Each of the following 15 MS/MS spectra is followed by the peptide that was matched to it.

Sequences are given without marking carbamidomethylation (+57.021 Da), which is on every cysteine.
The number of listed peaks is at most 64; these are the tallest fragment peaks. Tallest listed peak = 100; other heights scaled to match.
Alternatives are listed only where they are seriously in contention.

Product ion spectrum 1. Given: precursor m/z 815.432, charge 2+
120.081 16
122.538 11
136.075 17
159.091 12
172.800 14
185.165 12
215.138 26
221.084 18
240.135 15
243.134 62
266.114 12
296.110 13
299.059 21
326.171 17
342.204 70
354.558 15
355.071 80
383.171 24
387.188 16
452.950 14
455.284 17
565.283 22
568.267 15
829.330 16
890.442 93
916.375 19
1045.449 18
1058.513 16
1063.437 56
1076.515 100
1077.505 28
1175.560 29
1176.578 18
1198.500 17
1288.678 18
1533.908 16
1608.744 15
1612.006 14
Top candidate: ELVLVGEPEVTETSK - 0.90
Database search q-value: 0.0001
Marked peaks: a2 = 215.138; b2 = 243.134; int. PEV = 326.171; b3 = 342.204; b4 = 455.284; y5 = 565.283; y8 = 890.442; y10-H2O = 1058.513; y10 = 1076.515; y11 = 1175.560; y12 = 1288.678

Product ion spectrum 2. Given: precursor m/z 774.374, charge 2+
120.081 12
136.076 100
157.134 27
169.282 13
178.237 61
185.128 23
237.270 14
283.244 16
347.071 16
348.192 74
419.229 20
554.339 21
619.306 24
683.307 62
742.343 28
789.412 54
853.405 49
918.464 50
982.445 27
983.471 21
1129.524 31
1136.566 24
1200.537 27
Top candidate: ALYAFEGIGSGSTM(ox)K - 0.90
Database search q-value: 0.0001
Marked peaks: F immonium = 120.081; Y immonium = 136.076; a2 = 157.134; b2 = 185.128; b3 = 348.192; b4 = 419.229; y7-CH4SO = 619.306; y7 = 683.307; y9-CH4SO = 789.412; y9 = 853.405; y10 = 982.445; y11 = 1129.524; y12 = 1200.537

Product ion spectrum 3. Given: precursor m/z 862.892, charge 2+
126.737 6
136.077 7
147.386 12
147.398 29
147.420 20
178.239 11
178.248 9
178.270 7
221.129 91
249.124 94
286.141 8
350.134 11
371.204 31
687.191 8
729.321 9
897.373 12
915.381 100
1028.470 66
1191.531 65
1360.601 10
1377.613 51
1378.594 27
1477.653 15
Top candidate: TFVGEYLGENEDHSK - 0.99
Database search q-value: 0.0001
Marked peaks: Y immonium = 136.077; a2 = 221.129; b2 = 249.124; int. VGE = 286.141; int. GEY = 350.134; y3 = 371.204; y6 = 729.321; y8-H2O = 897.373; y8 = 915.381; y9 = 1028.470; y10 = 1191.531; y12 = 1377.613

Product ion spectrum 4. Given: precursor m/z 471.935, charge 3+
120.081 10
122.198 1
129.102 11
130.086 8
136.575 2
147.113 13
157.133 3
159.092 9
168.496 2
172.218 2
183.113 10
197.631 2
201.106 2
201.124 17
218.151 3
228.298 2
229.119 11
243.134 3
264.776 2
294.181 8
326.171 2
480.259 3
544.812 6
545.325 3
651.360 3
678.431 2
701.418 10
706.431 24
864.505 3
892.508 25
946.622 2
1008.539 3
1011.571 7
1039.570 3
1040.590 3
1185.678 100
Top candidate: LDPLRLPEWFK - 0.99
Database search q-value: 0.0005
Marked peaks: F immonium = 120.081; y1-H2O = 129.102; y1-NH3 = 130.086; y1 = 147.113; W immonium = 159.092; a2 = 201.124; b2 = 229.119; y2 = 294.181; b3 = 326.171; y3 = 480.259; y8²⁺ = 544.812; y9 = 1185.678

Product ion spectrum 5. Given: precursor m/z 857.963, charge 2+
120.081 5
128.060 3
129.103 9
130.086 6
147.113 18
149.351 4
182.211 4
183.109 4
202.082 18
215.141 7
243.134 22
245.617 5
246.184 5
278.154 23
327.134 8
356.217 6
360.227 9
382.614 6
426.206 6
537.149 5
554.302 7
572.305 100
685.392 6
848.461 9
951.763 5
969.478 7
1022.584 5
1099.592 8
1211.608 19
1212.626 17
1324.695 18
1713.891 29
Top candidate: ELIFNHLTENIIMK - 0.99
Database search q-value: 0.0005
Marked peaks: F immonium = 120.081; y1-H2O = 129.103; y1-NH3 = 130.086; y1 = 147.113; a2 = 215.141; b2 = 243.134; y2 = 278.154; b3 = 356.217; y7 = 848.461; b10 = 1211.608; y10 = 1212.626; b11 = 1324.695

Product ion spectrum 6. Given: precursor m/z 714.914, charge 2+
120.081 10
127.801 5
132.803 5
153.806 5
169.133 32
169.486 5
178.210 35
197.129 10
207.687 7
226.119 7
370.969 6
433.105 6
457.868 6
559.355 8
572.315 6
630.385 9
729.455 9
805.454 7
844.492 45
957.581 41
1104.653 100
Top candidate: GAPVFLDVASILAR - 0.99
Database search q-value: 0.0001
Marked peaks: F immonium = 120.081; int. PV-CO = 169.133; int. PV = 197.129; b3 = 226.119; y5 = 559.355; y6 = 630.385; y7 = 729.455; y8 = 844.492; y9 = 957.581; y10 = 1104.653

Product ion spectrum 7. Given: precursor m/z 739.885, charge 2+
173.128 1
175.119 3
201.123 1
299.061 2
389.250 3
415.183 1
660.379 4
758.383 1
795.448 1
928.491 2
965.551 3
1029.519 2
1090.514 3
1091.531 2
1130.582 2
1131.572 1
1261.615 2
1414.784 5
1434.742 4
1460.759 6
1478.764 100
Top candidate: VTMTTGLDRDTIR - 0.90
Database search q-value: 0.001
Marked peaks: a2 = 173.128; y1 = 175.119; b2 = 201.123; y3 = 389.250; y5 = 660.379; y6-NH3 = 758.383; y8-NH3 = 928.491; y9-NH3 = 1029.519; b10 = 1090.514; y10-NH3 = 1130.582; y11-NH3 = 1261.615; parent = 1478.764

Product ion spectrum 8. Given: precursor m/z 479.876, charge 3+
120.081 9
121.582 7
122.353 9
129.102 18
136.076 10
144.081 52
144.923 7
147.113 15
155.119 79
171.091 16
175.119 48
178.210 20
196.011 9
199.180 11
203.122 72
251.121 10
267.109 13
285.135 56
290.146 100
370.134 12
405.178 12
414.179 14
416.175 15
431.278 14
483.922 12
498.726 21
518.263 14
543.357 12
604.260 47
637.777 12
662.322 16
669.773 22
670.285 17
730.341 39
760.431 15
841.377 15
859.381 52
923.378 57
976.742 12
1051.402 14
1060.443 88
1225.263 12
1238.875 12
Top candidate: VMFHEM(ox)ELDDR - 0.99
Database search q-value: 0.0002
Marked peaks: F immonium = 120.081; y1 = 175.119; a2 = 203.122; y4-NH3²⁺ = 251.121; int. HE = 267.109; int. FH = 285.135; y2 = 290.146; y3 = 405.178; int. FHE = 414.179; int. MFH = 416.175; y4 = 518.263; y9²⁺ = 604.260; y10-CH4SO²⁺ = 637.777; y10²⁺ = 669.773; y6-CH4SO = 730.341; y7-CH4SO = 859.381; y7 = 923.378; y8 = 1060.443

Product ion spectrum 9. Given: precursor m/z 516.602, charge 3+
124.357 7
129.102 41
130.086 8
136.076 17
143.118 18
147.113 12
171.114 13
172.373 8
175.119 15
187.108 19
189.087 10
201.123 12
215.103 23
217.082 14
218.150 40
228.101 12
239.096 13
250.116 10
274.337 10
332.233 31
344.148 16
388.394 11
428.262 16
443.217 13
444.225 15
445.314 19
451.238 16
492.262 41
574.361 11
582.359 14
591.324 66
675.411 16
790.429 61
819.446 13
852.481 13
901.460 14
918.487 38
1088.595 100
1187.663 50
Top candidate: GSTDVGLQDTEIGKK - 0.99
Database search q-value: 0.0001
Marked peaks: y1-H2O = 129.102; y1-NH3 = 130.086; int. GL-CO = 143.118; y1 = 147.113; int. GL = 171.114; int. DV-CO = 187.108; int. ST = 189.087; int. DV = 215.103; int. TD = 217.082; b3-H2O = 228.101; y3 = 332.233; y4 = 445.314; y8-NH3²⁺ = 451.238; y5 = 574.361; y7 = 790.429; y8-NH3 = 901.460; y8 = 918.487; y10 = 1088.595; y11 = 1187.663

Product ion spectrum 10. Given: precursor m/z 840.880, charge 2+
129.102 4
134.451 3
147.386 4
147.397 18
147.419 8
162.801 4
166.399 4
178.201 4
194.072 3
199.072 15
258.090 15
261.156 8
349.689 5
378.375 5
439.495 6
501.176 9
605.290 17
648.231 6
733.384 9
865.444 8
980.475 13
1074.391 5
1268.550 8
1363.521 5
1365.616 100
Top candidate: ESVPCQDFLTQDNK - 0.90
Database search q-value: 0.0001
Marked peaks: y1-H2O = 129.102; b2-H2O = 199.072; int. PC = 258.090; y2 = 261.156; int. PCQD = 501.176; y5 = 605.290; y7 = 865.444; y8 = 980.475; y10 = 1268.550; y11 = 1365.616

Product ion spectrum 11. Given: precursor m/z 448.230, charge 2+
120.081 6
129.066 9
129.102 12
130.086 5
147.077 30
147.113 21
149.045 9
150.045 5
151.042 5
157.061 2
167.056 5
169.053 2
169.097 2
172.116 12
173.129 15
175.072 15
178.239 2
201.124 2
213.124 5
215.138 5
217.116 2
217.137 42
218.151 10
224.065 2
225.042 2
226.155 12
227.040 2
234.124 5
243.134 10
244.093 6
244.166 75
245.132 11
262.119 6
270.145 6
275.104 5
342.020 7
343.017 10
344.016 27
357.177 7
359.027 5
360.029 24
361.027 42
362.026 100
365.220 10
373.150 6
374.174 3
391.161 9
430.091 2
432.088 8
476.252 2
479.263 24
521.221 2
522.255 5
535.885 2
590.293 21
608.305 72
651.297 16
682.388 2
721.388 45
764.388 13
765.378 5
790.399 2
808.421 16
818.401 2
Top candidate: SSIENFAK - 0.99
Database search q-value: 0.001
Marked peaks: F immonium = 120.081; y1-H2O = 129.102; y1-NH3 = 130.086; a2 = 147.077; y1 = 147.113; b2-H2O = 157.061; b2 = 175.072; y2-NH3 = 201.124; y2 = 218.151; b3-H2O = 270.145; int. IEN = 357.177; y3 = 365.220; int. ENF-H2O = 373.150; int. ENF = 391.161; y4 = 479.263; y5-H2O = 590.293; y5 = 608.305; y6 = 721.388; y7 = 808.421

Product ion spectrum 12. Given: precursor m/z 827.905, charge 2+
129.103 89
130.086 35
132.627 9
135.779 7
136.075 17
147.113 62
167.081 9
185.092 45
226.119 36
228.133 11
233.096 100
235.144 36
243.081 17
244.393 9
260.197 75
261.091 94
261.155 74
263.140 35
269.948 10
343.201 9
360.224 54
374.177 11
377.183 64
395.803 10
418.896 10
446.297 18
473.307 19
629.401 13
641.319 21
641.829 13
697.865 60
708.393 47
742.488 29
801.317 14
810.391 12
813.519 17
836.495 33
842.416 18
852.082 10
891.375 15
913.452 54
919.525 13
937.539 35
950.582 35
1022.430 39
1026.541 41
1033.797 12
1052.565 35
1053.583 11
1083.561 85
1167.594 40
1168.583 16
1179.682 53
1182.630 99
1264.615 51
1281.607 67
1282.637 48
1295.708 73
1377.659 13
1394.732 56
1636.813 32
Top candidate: EMLNDDTKFDSVLK - 0.99
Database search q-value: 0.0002
Marked peaks: y1-H2O = 129.103; y1-NH3 = 130.086; y1 = 147.113; int. LN = 228.133; a2 = 233.096; b2-H2O = 243.081; y2 = 260.197; b2 = 261.091; b3 = 374.177; y4 = 446.297; y11²⁺ = 641.319; y12²⁺ = 697.865; y6 = 708.393; b7-H2O = 801.317; y7 = 836.495; y8-H2O = 919.525; y8 = 937.539; y9 = 1052.565; y10 = 1167.594; y11-NH3 = 1264.615; y12 = 1394.732

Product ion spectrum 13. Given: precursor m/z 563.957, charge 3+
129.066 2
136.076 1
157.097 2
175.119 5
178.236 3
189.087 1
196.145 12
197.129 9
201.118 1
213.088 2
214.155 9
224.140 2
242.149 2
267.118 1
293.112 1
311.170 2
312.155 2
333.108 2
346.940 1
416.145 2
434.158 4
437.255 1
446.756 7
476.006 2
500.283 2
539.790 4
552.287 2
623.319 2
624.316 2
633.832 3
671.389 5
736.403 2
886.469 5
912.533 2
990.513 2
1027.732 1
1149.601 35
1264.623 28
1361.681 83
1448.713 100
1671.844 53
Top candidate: QISPDAADRIGEYVR - 0.99
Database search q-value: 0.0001
Marked peaks: Y immonium = 136.076; y1 = 175.119; int. PD = 213.088; a2 = 214.155; b2-H2O = 224.140; b2 = 242.149; int. EY = 293.112; b3-H2O = 311.170; y5²⁺ = 312.155; y3 = 437.255; y7²⁺ = 446.756; y9²⁺ = 539.790; y5 = 623.319; y11-NH3²⁺ = 624.316; y6 = 736.403; y8-NH3 = 990.513; y10 = 1149.601; y11 = 1264.623; y12 = 1361.681; y13 = 1448.713

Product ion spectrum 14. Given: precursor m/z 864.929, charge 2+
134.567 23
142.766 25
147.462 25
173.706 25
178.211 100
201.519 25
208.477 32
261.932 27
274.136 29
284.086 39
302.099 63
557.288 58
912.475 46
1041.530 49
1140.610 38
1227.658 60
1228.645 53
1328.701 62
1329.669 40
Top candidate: EGDVTSVEELLCHIK - 0.90
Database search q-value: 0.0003
Marked peaks: b3-H2O = 284.086; b3 = 302.099; y4 = 557.288; y8 = 1041.530; y9 = 1140.610; y10 = 1227.658; y11 = 1328.701

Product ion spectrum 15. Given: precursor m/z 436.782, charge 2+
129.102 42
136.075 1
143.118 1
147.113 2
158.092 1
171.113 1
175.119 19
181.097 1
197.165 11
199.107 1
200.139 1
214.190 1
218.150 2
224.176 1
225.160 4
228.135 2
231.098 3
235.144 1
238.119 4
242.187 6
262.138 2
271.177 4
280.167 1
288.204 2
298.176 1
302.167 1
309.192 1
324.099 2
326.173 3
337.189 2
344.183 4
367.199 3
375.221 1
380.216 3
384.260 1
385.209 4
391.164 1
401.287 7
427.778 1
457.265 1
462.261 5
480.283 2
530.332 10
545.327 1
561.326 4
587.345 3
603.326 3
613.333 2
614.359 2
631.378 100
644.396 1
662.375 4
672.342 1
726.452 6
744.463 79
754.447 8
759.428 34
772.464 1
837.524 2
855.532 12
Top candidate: KLTEILR - 0.99
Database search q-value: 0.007
Marked peaks: y1-NH3 = 158.092; y1 = 175.119; a2 = 214.190; b2-H2O = 224.176; b2-NH3 = 225.160; int. TE = 231.098; b2 = 242.187; y2-NH3 = 271.177; y2 = 288.204; int. LTE-H2O = 326.173; int. LTE = 344.183; y3-NH3 = 384.260; y3 = 401.287; parent-H2O²⁺ = 427.778; int. LTEI = 457.265; y4 = 530.332; y5 = 631.378; y6-H2O = 726.452; y6 = 744.463

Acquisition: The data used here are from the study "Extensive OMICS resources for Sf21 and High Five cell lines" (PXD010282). Species in the dataset: Spodoptera frugiperda and Trichoplusia ni. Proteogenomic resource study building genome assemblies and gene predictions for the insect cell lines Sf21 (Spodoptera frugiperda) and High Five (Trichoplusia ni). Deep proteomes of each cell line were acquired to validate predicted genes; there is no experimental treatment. Cleavage enzyme: trypsin. Processing: isotope clusters collapsed and converted to charge 1; other peaks left as measured.